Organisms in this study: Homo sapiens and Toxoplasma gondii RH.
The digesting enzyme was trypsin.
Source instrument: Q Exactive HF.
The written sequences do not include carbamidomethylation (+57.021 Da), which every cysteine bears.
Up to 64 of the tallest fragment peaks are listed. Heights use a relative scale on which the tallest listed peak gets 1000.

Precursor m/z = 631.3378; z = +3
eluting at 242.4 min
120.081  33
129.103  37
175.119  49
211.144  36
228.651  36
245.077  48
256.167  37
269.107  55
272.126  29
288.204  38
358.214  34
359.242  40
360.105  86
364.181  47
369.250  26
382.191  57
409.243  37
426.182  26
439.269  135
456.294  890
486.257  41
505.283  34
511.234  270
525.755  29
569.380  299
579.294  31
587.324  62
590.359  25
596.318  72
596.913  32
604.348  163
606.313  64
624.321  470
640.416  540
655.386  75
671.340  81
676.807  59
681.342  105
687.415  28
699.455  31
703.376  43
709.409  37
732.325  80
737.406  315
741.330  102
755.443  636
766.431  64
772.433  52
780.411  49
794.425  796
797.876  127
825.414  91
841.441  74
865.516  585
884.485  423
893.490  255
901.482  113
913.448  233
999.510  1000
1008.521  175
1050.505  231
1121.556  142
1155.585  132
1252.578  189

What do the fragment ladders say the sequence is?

The precursor at m/z 631.3378, charge 3+, has a neutral mass of 1890.992 Da.

y series from the C-terminal end, starting value H2O + H+ (19.018):
y1 175.119: +156.101 = R
y2 288.204: +113.085 = L/I
y3 359.242: +71.038 = A
y4 456.294: +97.052 = P
y5 569.380: +113.086 = L/I
y6 640.416: +71.036 = A
y7 755.443: +115.027 = D
y8 884.485: +129.042 = E
y9 999.510: +115.025 = D
Between the last y ion and the whole peptide (MH+): 892.49 = residues left unassigned

b series, read from the N-terminus, beginning at a proton (1.007):
b2 269.107: +268.100 = a mass that would fit H + M
b3 382.191: +113.084 = L/I
b4 511.234: +129.043 = E
b5 624.321: +113.087 = L/I
b6 737.406: +113.085 = L/I
b7 794.425: +57.019 = G
b8 893.490: +99.065 = V
b9 1008.521: +115.031 = D
b11 1252.578: +244.057 = a mass that would fit D + E

That gives (268.100 Da)LELLGVDEDALPALR; these steps do not settle the rest. Any L could be I.

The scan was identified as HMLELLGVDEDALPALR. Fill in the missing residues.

- HM: calculated 268.099, observed 268.100
Its calculated mass is 1890.987 Da, and the precursor gives 1890.992.

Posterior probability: 0.99
Peak labels: y9 = 999.510 | y4 = 456.294 | b7 = 794.425 | y7 = 755.443 | y6 = 640.416 | b5 = 624.321 | y8 = 884.485 | b6 = 737.406 | y5 = 569.380 | b4 = 511.234 | b8 = 893.490 | b11 = 1252.578 | b9 = 1008.521 | y4-NH3 = 439.269 | DED internal = 360.105 | b5-H2O = 606.313 | a7 = 766.431 | b3 = 382.191 | b2 = 269.107 | y1 = 175.119 | DE internal = 245.077 | b3-H2O = 364.181 | y3 = 359.242 | y2 = 288.204 | a6 = 709.409 | y4^2 = 228.651 | LP internal = 211.144 | GVD internal = 272.126